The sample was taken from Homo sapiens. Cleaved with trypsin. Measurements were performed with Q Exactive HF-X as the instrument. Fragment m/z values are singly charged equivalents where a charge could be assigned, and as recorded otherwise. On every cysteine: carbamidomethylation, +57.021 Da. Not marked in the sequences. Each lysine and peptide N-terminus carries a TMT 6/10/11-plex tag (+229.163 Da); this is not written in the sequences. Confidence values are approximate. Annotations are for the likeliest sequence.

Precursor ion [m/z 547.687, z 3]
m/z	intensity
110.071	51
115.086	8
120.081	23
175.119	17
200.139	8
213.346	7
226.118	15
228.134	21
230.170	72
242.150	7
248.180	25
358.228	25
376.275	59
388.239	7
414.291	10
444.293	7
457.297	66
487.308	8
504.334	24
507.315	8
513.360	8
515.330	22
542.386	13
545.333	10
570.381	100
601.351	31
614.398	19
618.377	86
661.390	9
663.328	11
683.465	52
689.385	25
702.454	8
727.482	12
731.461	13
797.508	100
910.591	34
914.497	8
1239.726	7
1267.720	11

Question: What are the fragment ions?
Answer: y1 (376.275) | y2 (504.334) | y3 (618.377) | y4 (731.461) | b1 (358.228) | b2 (457.297) | b3 (570.381) | b4 (683.465) | b5 (797.508) | b6 (910.591) | y2-NH3 (487.308) | y3-NH3 (601.351) | a3 (542.386) | int. IN-CO (200.139) | int. IN (228.134) | intact tag (230.170)

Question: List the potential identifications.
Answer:
- QVIINLINQK [confident, 99%]

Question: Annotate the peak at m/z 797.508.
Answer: The peak at m/z 797.508 is the ion b5, which here means the first 5 residues (QVIIN), charge 1+.

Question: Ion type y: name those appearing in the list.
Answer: y1, y2, y3 and y4.

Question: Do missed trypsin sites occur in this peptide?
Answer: No missed sites.

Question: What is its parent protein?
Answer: Phosphatidylinositol-3-phosphatase SAC1 (SACM1L, Q9NTJ5), residues 302 to 311.